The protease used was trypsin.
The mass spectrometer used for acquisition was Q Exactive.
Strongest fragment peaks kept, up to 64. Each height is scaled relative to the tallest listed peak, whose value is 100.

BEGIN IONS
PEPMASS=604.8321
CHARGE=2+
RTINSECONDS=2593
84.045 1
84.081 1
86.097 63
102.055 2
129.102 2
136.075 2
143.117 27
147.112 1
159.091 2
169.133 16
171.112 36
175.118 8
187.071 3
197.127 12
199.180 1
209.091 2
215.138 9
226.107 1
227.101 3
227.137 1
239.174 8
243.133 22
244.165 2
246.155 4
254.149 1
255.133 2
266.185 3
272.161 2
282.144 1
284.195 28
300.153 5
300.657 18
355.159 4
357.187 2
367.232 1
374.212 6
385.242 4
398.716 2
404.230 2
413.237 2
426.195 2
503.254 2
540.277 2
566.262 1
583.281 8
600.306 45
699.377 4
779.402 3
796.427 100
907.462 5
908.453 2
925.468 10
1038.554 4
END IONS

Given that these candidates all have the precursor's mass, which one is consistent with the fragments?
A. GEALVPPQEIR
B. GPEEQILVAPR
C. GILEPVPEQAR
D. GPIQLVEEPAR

Chosen: C (GILEPVPEQAR). Matching the b and y ions to the spectrum gives 2 for A, 1 for B, 14 for C and 2 for D.

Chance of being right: 99%
Explained peaks:
- 175.12: y1+ +R
- 246.16: y2+ +A
- 374.21: y3+ +Q
- 503.25: y4+ +E
- 600.31: y5+ +P
- 300.66: y5++
- 699.38: y6+ +V
- 796.43: y7+ +P
- 398.72: y7++
- 925.47: y8+ +E
- 1038.55: y9+ +L
- 171.11: b2+ +GI
- 284.20: b3+ +L
- 413.24: b4+ +E
- 357.19: y3-NH3+
- 583.28: y5-NH3+
- 779.40: y7-NH3+
- 907.46: y8-H2O+
- 266.19: b3-H2O+
- 143.12: a2+
- 385.24: a4+
- 169.13: int PV-CO
- 197.13: int PV
- 209.09: int EP-H2O
- 215.14: int LE-CO
- 227.10: int EP
- 243.13: int LE
- 355.16: int PEQ
- 426.20: int PEQA
- 84.05: imm. E-H2O
- 86.10: imm. L/I
- 102.06: imm. E